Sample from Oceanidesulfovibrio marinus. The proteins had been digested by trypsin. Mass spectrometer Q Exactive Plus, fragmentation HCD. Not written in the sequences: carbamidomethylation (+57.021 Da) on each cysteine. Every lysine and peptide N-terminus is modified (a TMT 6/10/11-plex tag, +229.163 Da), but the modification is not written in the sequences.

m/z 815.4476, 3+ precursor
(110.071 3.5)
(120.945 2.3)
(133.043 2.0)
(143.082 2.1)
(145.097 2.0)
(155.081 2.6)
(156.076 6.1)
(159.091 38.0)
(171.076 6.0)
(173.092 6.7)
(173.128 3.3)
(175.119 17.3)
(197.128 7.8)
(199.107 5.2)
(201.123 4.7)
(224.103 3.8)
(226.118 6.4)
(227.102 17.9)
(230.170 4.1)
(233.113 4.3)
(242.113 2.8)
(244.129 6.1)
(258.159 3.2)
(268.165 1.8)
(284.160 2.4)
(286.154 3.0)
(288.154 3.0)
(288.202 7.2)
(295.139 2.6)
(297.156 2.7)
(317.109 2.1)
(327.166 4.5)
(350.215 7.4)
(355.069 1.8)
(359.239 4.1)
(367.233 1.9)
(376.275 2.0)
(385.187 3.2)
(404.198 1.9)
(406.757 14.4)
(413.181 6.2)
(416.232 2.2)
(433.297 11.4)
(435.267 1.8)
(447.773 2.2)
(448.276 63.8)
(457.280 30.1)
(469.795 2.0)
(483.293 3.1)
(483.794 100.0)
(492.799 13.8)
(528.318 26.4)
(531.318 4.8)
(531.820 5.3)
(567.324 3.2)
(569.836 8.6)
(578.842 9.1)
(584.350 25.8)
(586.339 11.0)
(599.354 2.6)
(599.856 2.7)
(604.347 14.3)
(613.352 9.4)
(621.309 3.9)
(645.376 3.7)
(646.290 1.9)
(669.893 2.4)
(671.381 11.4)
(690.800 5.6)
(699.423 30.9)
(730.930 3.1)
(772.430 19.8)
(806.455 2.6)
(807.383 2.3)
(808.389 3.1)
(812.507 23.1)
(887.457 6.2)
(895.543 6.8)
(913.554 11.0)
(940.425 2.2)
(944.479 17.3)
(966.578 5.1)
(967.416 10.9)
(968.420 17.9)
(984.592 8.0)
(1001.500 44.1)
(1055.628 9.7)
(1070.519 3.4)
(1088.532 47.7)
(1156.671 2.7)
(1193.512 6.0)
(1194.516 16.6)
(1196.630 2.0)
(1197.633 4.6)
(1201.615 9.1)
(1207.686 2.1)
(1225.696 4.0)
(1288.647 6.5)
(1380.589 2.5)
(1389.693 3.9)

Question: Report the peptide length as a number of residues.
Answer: Peptide length = 23 residues.

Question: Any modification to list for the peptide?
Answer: No, none.

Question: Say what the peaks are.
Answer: y1+ at 175.119 | y2+ at 288.202 | y3+ at 359.239 | y5+ at 584.350 | y6+ at 671.381 | y7+ at 772.430 | y8+ at 887.457 | y9+ at 944.479 | y10+ at 1001.500 | y11+ at 1088.532 | y12+ at 1201.615 | y13+ at 1288.647 | y14+ at 1389.693 | b2+ at 416.232 | b4+ at 586.339 | b5+ at 699.423 | b6+ at 812.507 | b7+ at 913.554 | b8+ at 984.592 | b9+ at 1055.628 | b10+ at 1156.671 | y5-NH3+ at 567.324 | y11-H2O+ at 1070.519 | b7-H2O+ at 895.543 | b8-H2O+ at 966.578 | b11-H2O+ at 1225.696 | internal-TAA-H2O at 226.118 | internal-TAA at 244.129 | internal-SLS at 288.154 | internal-PQA at 297.156 | internal-SGGD at 317.109 | whole tag at 230.170

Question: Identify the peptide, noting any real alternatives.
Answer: DAIGLLTAATSLSGGDTSPQALR
Confidence: 99%
Other possibilities: none found

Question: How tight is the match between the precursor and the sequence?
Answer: Theoretical m/z = 815.4447, thus error = +3.6 ppm.

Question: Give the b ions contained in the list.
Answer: b2, b4, b5, b6, b7, b8, b9 and b10.

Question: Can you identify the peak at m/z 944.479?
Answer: You are looking at y9+ at m/z 944.479, which corresponds to the last 9 residues (GDTSPQALR), charge 1+.